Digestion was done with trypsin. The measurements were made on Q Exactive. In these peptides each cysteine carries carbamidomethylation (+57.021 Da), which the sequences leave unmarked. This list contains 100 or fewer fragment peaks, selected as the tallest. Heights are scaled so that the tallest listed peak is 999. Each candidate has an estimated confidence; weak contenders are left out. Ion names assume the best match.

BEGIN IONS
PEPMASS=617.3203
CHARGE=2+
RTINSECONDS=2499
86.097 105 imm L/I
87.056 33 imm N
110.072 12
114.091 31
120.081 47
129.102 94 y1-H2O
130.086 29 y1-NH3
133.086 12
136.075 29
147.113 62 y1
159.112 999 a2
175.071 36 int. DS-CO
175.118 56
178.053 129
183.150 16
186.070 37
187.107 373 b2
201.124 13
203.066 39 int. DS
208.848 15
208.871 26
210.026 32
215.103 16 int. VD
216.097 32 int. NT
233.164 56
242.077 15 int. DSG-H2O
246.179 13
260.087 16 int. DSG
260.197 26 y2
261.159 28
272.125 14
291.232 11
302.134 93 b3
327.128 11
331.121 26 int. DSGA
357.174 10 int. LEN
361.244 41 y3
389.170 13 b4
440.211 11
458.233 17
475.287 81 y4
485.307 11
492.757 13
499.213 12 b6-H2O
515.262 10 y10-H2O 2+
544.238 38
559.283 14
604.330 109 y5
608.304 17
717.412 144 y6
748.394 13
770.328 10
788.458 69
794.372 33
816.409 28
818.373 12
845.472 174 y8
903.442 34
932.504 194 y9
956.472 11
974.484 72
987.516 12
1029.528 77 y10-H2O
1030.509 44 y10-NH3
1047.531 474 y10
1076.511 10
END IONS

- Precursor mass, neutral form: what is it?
  1232.626 Da, obtained as 2 × (m/z − 1.00728).

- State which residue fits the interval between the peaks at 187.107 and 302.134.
  Here the gap is 115.027, a match for aspartate (D) with its residue mass of 115.027.

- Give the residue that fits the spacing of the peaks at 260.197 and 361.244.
  The gap equals 101.047 and corresponds to threonine (T), which has a residue mass of 101.048.

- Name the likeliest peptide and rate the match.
  * SVDSGALENTLK (99%)

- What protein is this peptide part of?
  Uncharacterized protein (RAM_03145, A0A9R0NR91), residues 18 to 29.